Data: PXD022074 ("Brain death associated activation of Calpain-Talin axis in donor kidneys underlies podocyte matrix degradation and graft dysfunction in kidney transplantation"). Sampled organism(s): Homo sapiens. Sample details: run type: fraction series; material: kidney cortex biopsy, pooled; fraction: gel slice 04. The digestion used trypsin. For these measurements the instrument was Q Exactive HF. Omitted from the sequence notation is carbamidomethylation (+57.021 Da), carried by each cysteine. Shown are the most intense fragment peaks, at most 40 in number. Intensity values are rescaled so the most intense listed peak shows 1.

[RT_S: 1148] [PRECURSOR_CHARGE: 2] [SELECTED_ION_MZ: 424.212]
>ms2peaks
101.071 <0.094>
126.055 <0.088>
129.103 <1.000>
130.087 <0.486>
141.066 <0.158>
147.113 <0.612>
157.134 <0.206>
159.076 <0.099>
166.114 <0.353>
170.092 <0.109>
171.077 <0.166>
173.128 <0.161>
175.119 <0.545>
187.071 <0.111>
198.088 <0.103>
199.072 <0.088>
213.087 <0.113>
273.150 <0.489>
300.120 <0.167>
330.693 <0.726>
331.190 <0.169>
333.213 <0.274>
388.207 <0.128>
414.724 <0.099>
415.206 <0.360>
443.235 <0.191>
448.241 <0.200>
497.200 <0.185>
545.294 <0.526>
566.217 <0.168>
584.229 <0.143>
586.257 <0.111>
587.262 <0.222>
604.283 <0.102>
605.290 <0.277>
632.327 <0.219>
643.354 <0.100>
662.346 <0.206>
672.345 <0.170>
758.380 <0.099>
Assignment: QSSPDSVK
Posterior probability: 0.99
Modifications: none
Intensity explained: 50%
Bonds covered: 5 of 7
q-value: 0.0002
Precursor neutral mass: 846.409 Da
Order taken from the database: Q1-S2, S6-V7
Annotation: a1+ 101.071 | y1-H2O+ 129.103 | y1-NH3+ 130.087 | y1+ 147.113 | b2-H2O+ 198.088 | b2-NH3+ 199.072 | y5++ 273.150 | int(SPD) 300.120 | y3+ 333.213 | precursor-H2O++ 415.206 | y4+ 448.241 | b5-H2O+ 497.200 | y5+ 545.294 | b6-H2O+ 584.229 | y6+ 632.327